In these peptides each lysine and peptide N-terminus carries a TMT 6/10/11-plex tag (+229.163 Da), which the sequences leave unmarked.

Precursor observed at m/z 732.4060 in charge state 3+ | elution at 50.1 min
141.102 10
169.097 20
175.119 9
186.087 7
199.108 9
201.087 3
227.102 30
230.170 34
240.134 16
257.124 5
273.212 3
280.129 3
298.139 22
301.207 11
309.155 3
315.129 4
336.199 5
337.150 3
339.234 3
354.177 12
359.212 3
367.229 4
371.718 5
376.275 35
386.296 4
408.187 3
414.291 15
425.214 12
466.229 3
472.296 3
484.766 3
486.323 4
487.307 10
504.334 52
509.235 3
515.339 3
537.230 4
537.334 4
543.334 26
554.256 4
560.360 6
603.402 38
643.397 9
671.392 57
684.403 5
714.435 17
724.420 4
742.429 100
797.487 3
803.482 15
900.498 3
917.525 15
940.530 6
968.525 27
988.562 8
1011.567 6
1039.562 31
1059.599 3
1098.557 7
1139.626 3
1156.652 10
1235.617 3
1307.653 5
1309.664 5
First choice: AIEQAPEAPAANAEVQK
How sure: almost certain, 99%
Modified residues: only the fixed ones; Calculated mass: 2194.1999 Da; Explained intensity: 89%; Backbone bonds with an ion: 14 of 16; Protein: Protein bangles and beads (bnb, P29746); Measured neutral mass: 2194.196 Da; Order not shown by the fragments: P6-E7, A13-E14
Identified fragments:
- y(1), 376.275
- y(2), 504.334
- y(3), 603.402
- y(5), 803.482
- y(6), 917.525
- y(7), 988.562
- y(8), 1059.599
- y(9), 1156.652
- b(1), 301.207
- b(2), 414.291
- b(3), 543.334
- b(4), 671.392
- b(5), 742.429
- b(7), 968.525
- b(8), 1039.562
- y(2)-H2O, 486.323
- y(2)-NH3, 487.307
- y(4)-H2O, 714.435
- y(6)-NH3, 900.498
- y(9)-NH3, 1139.626
- b(5)-H2O, 724.420
- a(1), 273.212
- a(2), 386.296
- a(3), 515.339
- a(4), 643.397
- a(7), 940.530
- a(8), 1011.567
- AP-CO internal, 141.102
- AP internal, 169.097
- AN internal, 186.087
- PE-CO internal, 199.108
- EA internal, 201.087
- PE internal, 227.102
- APA internal, 240.134
- AAN internal, 257.124
- APE-H2O internal, 280.129
- APE internal, 298.139
- NAE internal, 315.129
- PAAN internal, 354.177
- PAANA internal, 425.214
- PEAPA internal, 466.229
- PAANAE internal, 554.256
- whole tag, 230.170

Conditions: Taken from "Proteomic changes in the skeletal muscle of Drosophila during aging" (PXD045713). The biological material was derived from Drosophila melanogaster. The sample: run type: fraction series; strain: w1118; material: thorax (skeletal muscle), male; mixed conditions: age 1 week and 8 weeks; fraction: 3. Digest: trypsin. Fragment spectra were generated by HCD and measured on Orbitrap Fusion.